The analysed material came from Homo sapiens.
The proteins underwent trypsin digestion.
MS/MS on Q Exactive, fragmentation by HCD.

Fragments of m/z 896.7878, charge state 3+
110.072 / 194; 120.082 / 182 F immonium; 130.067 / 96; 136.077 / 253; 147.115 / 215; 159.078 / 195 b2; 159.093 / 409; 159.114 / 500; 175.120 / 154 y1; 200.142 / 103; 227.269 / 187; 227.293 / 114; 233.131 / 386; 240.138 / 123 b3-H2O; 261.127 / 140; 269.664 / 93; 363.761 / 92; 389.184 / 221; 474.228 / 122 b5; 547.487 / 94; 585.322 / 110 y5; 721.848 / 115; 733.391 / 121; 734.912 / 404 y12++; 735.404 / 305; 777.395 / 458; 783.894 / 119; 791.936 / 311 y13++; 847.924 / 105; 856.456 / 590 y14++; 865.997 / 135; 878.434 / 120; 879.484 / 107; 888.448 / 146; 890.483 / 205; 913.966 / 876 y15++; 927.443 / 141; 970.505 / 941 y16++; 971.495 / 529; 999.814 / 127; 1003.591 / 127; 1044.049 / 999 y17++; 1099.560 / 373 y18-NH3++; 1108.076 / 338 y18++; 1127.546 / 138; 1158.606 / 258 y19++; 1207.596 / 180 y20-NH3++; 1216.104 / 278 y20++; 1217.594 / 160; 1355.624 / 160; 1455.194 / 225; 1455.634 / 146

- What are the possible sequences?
  GTVDTQFIDENPELFQLRPAQNR
Match probability: 99%